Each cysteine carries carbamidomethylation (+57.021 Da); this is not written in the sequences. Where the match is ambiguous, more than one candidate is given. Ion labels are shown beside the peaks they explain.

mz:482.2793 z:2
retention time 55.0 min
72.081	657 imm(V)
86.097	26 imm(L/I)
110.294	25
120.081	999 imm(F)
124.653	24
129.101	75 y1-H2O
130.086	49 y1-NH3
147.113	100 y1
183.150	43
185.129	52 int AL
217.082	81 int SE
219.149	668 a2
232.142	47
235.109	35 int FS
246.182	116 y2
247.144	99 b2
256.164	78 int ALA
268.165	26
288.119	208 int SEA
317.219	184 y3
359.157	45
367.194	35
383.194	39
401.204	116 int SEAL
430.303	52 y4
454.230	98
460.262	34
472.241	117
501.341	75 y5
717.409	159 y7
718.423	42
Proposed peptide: VFSEALAVK, probability 99%
Modifications: none | Molecular formula: C45H74N10O13 | Calculated monoisotopic mass: 962.5437 Da | Mass error: +0.4 ppm | Explained intensity: 87% | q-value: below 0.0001 | Protein match: Aspartate--tRNA ligase (aspS, Q04I59) | Protein positions: 310-318 | Organism: Streptococcus pneumoniae

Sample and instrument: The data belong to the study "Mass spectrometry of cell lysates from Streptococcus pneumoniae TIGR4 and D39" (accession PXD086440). Organisms in this study: Streptococcus pneumoniae TIGR4 and Streptococcus pneumoniae D39. Cell lysates of Streptococcus pneumoniae strains TIGR4, a TIGR4 prp deletion mutant and D39 were fractionated by size-exclusion chromatography to identify an unknown protease. Protein bands from SDS-PAGE of the collected fractions were excised and identified by LC-MS/MS. Conditions of this sample: strain: D39; genotype: wild type; material: cell lysate; extract: size-exclusion fractions 4-5, >10 kDa, SDS-PAGE band. The proteins were cleaved with trypsin. Instrument used: Q Exactive HF.